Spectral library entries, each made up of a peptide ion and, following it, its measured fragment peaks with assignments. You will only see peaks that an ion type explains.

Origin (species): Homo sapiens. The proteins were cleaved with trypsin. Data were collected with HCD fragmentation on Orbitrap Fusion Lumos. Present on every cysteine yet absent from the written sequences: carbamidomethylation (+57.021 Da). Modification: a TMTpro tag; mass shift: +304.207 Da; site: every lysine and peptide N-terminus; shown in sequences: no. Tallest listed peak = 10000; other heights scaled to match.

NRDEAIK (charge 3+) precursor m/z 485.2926
305.215  2212 (cleaved tag)
345.697  3580 (b3 2+)
410.218  3438 (b4 2+)
419.258  1222 (b1)
445.737  2156 (b5 2+)
451.321  10000 (y1)
502.279  1862 (b6 2+)
564.405  4222 (y2)
635.443  3252 (y3)
673.360  3358 (b3-NH3)
764.485  1412 (y4)
802.403  3606 (b4-NH3)
819.430  1289 (b4)
873.440  3750 (b5-NH3)
879.511  1177 (y5)
890.467  1591 (b5)
975.556  2557 (a6)
1003.551  2546 (b6)
Chance of being right: 99%

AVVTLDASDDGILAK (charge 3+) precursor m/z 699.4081
159.076  482 (AS internal)
187.144  321 (TL-CO internal)
203.066  676 (SD internal)
215.139  313 (TL internal)
229.118  662 (LD internal)
231.061  283 (DD internal)
256.093  400 (DAS-H2O internal)
274.103  340 (DAS internal)
288.082  594 (DDG internal)
305.214  557 (cleaved tag)
318.093  537 (SDD internal)
330.166  2578 (TLD internal)
375.114  1052 (SDDG internal)
376.252  1057 (b1)
389.130  695 (DASD internal)
394.764  916 (y5-NH3 2+)
429.234  321 (VTLD internal)
451.320  6992 (y1)
452.277  1849 (y6-NH3 2+)
475.320  3264 (b2)
522.357  10000 (y2)
574.389  7256 (b3)
635.442  9956 (y3)
657.426  2247 (b4-H2O)
675.437  4802 (b4)
748.526  448 (y4)
770.510  1055 (b5-H2O)
788.521  2131 (b5)
805.547  681 (y5)
903.547  4651 (b6)
920.573  309 (y6)
974.585  2625 (b7)
1061.617  512 (b8)
1176.643  427 (b9)
1177.645  479 (b9 13C)
1291.672  497 (b10)
1348.692  1844 (b11)
1349.695  2271 (b11 13C)
Chance of being right: 99%